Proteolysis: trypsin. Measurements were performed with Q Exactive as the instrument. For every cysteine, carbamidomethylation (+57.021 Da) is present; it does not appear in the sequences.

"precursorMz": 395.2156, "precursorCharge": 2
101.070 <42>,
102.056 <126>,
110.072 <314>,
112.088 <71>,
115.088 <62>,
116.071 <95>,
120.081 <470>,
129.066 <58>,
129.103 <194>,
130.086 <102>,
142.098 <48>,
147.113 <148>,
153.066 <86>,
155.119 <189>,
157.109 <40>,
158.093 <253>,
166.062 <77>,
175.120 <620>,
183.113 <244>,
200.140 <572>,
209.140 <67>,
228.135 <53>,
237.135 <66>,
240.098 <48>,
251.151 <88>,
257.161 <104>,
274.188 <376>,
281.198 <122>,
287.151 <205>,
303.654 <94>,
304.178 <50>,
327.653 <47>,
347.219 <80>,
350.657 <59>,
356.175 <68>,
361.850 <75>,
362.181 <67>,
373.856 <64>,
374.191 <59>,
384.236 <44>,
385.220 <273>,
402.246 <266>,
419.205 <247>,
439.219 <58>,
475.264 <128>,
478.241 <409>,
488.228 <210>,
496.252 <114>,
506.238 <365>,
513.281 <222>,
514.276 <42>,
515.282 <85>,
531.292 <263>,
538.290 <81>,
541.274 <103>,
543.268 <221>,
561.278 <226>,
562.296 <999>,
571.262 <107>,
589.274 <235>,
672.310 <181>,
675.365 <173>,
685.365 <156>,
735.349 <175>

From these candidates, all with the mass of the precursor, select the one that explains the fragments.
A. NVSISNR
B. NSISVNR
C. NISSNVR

The peptide is NISSNVR (C). Matches (b and y ions) = 1 for A, 2 for B and 5 for C.

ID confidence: very likely
Fragment matches:
112.088,imm R-NH3
157.109,y1-H2O+
158.093,y1-NH3+
175.120,y1+
200.140,a2+
228.135,b2+
257.161,y2-NH3+
274.188,y2+
475.264,y4+
562.296,y5+